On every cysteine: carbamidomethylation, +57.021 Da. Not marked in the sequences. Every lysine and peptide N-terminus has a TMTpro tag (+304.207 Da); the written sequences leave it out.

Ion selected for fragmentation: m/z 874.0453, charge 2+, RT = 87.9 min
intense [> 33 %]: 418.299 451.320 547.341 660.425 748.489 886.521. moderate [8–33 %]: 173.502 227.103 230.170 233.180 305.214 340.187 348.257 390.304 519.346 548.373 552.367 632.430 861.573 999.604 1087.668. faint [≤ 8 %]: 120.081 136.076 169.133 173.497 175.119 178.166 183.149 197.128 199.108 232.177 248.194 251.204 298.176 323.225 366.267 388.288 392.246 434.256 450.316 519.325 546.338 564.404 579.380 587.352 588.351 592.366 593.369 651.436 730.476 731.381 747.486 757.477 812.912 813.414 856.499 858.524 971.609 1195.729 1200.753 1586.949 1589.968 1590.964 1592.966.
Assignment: LELPEIPVTK (confidence 0.99)
Modifications: only the fixed ones
Molecular formula: C69[13C]14H141N13[15N]4O22
Explained intensity: 77%
Protein match: Similar to A-kinase anchor protein 11 (Protein kinase A-anchoring protein 11) (PRKA11) (A kinase anchor protein 220 kDa) (AKAP 220) (HAKAP220) (Akap11, A6HTX6)
Location: 334-343
Neutral mass: 1746.076 Da
Peak annotations: 748.489 -> y4 | 547.341 -> b2 | 660.425 -> b3 | 418.299 -> b1 | 451.320 -> y1 | 886.521 -> b5 | 552.367 -> y2 | 999.604 -> b6 | 1087.668 -> y7 | 305.214 -> cleaved tag | 390.304 -> a1 | 632.430 -> a3 | 340.187 -> ELP internal | 861.573 -> y5 | 227.103 -> PE internal | 519.346 -> a2 | 971.609 -> a6 | 1200.753 -> y8 | 858.524 -> a5 | 197.128 -> PV internal | 1195.729 -> b8 | 730.476 -> y4-18 | 757.477 -> b4 | 169.133 -> PV-28 internal | 592.366 -> y8-17^2 | 651.436 -> y3 | 199.108 -> PE-28 internal | 298.176 -> PVT internal

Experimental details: This one is from Rattus norvegicus. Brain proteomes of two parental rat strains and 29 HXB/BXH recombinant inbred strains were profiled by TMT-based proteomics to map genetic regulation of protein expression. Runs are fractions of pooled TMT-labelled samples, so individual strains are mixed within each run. Sample conditions: material: whole brain. Peptides were produced with trypsin as the protease. For these measurements the instrument was Orbitrap Fusion and fragmentation was done by HCD.